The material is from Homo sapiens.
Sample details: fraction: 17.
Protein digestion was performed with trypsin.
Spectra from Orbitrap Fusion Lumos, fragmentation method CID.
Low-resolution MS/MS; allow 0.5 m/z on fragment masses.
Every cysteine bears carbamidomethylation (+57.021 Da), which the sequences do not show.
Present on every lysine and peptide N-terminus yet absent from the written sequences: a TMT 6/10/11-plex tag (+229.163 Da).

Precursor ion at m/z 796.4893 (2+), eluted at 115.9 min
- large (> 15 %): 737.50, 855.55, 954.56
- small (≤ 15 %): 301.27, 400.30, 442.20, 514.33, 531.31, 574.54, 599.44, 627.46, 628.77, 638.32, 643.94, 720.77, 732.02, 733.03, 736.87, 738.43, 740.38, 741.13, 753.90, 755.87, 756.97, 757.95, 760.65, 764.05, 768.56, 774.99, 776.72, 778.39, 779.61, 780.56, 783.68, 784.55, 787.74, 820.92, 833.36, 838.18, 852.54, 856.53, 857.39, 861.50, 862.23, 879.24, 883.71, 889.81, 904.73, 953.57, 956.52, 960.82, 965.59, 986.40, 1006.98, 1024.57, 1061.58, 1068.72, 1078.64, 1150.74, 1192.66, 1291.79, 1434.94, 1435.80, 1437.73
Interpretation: AVNLLDVPVPVAR [99%]
Modified residues: only the fixed ones
Elemental formula: C70[13C]4H127N18[15N]O19
Precursor error: -1.2 ppm
Bonds covered: 8 of 12
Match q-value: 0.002
Protein: Dynamin-1-like protein (DNM1L, O00429)
Observed mass: 1590.964 Da
Peptide ends: one end was not made by the enzyme
Identified fragments: {"301.27": "b(1)", "400.30": "b(2)", "442.20": "y(4)", "514.33": "b(3)", "599.44": "a(4)", "627.46": "b(4)", "638.32": "y(6)", "737.50": "y(7)", "738.43": "y(7) isotope", "740.38": "b(5)", "787.74": "precursor-H2O²⁺", "852.54": "y(8)", "855.55": "b(6)", "856.53": "b(6) isotope", "954.56": "b(7)", "965.59": "y(9)", "1061.58": "y(10)-NH3", "1078.64": "y(10)", "1150.74": "b(9)", "1192.66": "y(11)", "1291.79": "y(12)"}